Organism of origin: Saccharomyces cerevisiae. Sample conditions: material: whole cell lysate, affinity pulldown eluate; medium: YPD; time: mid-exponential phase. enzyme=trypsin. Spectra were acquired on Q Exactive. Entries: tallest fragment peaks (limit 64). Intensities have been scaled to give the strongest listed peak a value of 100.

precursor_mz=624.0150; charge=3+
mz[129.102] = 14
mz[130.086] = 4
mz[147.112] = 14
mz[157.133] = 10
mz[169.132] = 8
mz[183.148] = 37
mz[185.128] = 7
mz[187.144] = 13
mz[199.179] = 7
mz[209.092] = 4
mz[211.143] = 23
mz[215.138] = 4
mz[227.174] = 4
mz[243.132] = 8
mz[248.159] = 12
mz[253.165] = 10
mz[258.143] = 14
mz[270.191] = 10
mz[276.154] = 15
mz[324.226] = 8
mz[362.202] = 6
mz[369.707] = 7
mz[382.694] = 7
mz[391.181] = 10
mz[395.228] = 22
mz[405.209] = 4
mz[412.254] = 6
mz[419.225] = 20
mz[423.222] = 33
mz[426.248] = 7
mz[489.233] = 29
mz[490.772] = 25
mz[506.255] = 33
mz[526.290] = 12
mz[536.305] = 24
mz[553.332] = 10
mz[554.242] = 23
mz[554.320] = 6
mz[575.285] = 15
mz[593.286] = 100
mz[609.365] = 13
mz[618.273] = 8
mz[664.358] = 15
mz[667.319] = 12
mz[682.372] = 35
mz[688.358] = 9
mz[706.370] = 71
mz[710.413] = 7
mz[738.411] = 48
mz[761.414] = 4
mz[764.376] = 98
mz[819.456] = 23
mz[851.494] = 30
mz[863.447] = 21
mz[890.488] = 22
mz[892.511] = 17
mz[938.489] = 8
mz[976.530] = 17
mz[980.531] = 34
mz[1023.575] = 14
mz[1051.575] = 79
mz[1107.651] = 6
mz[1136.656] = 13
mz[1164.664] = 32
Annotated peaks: 147.112 y1 +K, 248.159 y2 +T, 362.202 y3 +N, 419.225 y4 +G, 506.255 y5 +S, 593.286 y6 +S, 706.370 y7 +L, 819.456 y8 +L, 890.488 y9 +A, 270.191 b2 +IR, 609.365 b5 +PLE, 738.411 b6 +E, 369.707 b6^2, 851.494 b7 +L, 426.248 b7^2, 980.531 b8 +E, 490.772 b8^2, 1051.575 b9 +A, 526.290 b9^2, 1164.664 b10 +L, 129.102 y1-18, 130.086 y1-17, 489.233 y5-17, 688.358 y7-18, 253.165 b2-17, 710.413 a6, 1023.575 a9, 1136.656 a10, 157.133 internal-AL-28, 183.148 internal-PL-28, 185.128 internal-AL, 199.179 internal-LL-28, 211.143 internal-PL, 215.138 internal-LE-28, 227.174 internal-LL, 243.132 internal-LE
Assignment: IRPLEELEALLSSGNTK
Certainty: 99%
Molecular formula: C81H140N22O28
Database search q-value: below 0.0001
Source protein: 3-hydroxy-3-methylglutaryl-coenzyme A reductase 1 (HMG1, P12683)
Taxon: Saccharomyces cerevisiae